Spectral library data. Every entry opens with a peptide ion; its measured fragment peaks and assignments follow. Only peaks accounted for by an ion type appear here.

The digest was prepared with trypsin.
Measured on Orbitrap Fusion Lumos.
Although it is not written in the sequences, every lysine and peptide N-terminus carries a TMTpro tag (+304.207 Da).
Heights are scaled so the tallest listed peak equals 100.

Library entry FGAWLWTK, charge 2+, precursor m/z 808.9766
<peaks>
- 305.2140 = 50.7 (cleaved tag)
- 451.3194 = 100.0 (y1)
- 452.2839 = 43.8 (b1)
- 552.3645 = 63.5 (y2)
- 580.3434 = 44.9 (b3)
- 738.4459 = 49.7 (y3)
- 766.4192 = 51.2 (b4)
- 851.5316 = 20.4 (y4)
- 879.5032 = 59.4 (b5)
</peaks>
Match confidence: 99%

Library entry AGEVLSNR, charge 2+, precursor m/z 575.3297
<peaks>
- 175.1183 = 46.9 (y1)
- 272.1349 = 23.6 (y2-NH3)
- 286.1388 = 8.1 (internal-GEV)
- 289.1609 = 15.2 (y2)
- 305.2144 = 14.1 (cleaved tag)
- 348.2583 = 9.1 (a1)
- 359.1659 = 17.7 (y3-NH3)
- 376.1913 = 15.3 (y3)
- 376.2499 = 25.4 (b1)
- 433.2711 = 8.5 (b2)
- 489.2785 = 17.3 (y4)
- 562.3140 = 82.5 (b3)
- 566.3257 = 21.4 (precursor-H2O^2)
- 566.8181 = 26.9 (precursor-NH3^2)
- 588.3443 = 68.9 (y5)
- 633.3895 = 11.6 (a4)
- 661.3826 = 100.0 (b4)
- 774.4023 = 27.0 (y7)
- 861.5007 = 17.2 (b6)
</peaks>
Match confidence: 99%

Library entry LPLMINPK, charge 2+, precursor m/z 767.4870
<peaks>
- 211.1436 = 2.8 (internal-PL)
- 305.2141 = 31.7 (cleaved tag)
- 342.1836 = 9.7 (internal-PLM)
- 390.3029 = 34.2 (a1)
- 418.2984 = 100.0 (b1)
- 451.3196 = 33.6 (y1)
- 455.2663 = 3.9 (internal-PLMI)
- 548.3729 = 88.9 (y2)
- 569.3110 = 5.4 (internal-PLMIN)
- 600.4361 = 4.9 (a3)
- 628.4360 = 15.1 (b3)
- 644.4038 = 4.8 (y3-H2O)
- 645.3859 = 4.2 (y3-NH3)
- 662.4159 = 29.5 (y3)
- 731.4775 = 5.9 (a4)
- 759.4768 = 21.4 (b4)
- 775.4990 = 11.7 (y4)
- 872.5584 = 13.7 (b5)
- 906.5343 = 8.0 (y5)
- 986.6035 = 18.5 (b6)
- 1019.6208 = 3.1 (y6)
- 1099.6519 = 5.3 (y7-NH3)
- 1116.6764 = 37.0 (y7)
</peaks>
Match confidence: 99%